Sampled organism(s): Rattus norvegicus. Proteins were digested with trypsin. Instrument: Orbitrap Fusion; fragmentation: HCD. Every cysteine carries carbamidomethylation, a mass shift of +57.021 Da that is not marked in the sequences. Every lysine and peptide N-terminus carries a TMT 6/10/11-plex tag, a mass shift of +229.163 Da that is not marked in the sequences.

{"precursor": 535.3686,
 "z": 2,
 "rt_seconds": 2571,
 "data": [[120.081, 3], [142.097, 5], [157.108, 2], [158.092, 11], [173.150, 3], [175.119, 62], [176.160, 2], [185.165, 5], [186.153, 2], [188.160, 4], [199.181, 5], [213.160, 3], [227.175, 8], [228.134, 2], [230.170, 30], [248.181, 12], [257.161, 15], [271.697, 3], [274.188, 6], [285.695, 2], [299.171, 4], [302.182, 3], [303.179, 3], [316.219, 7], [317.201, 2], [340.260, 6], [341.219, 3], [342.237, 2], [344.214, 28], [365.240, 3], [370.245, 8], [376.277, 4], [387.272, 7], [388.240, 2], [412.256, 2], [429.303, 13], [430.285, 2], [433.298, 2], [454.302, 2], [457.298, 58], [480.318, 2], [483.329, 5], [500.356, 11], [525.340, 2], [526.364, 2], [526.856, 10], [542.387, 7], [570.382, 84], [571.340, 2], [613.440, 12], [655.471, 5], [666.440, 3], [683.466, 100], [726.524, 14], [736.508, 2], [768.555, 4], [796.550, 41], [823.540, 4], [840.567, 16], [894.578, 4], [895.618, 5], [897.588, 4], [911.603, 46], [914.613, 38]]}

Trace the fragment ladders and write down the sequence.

The precursor appears at m/z 535.3686 with charge 2+; its neutral mass is 1068.723 Da.

y-ion series, C-terminus onward, starting at 19.018 (water plus a proton):
y1 175.119: +156.101 = R
y2 274.188: +99.069 = V
y3 387.272: +113.084 = L/I
y4 500.356: +113.084 = L/I
y5 613.440: +113.084 = L/I
y6 726.524: +113.084 = L/I
Subtracting the last y ion from MH+: 343.21 = N with the terminal +229.16

b series, N-terminal residue first, counted from a proton (1.007):
b1 344.214: +343.207 = N with the terminal +229.16
b2 457.298: +113.084 = L/I
b3 570.382: +113.084 = L/I
b4 683.466: +113.084 = L/I
b5 796.550: +113.084 = L/I
b6 895.618: +99.068 = V
MH+ - H2O - last b ion: 156.10 = R

The peptide NLILLVR is the match, with a theoretical mass of 1068.722 Da. The steps do not tell L from I, so the letters chosen there are not shown by the ladders.

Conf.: 0.99
Fragment matches:
683.466,b4
570.382,b3
175.119,y1
457.298,b2
796.550,b5
230.170,cleaved tag
344.214,b1
257.161,y2-NH3
726.524,y6
429.303,a2
613.440,y5
500.356,y4
158.092,y1-NH3
526.856,prec-NH3++
370.245,y3-NH3
227.175,internal-LI
542.387,a3
316.219,a1
387.272,y3
274.188,y2
340.260,internal-LIL
199.181,internal-LI-CO
483.329,y4-NH3
185.165,internal-LV-CO
655.471,a4
895.618,b6
768.555,a5
666.440,b4-NH3
213.160,internal-LV
526.364,prec-H2O++
157.108,y1-H2O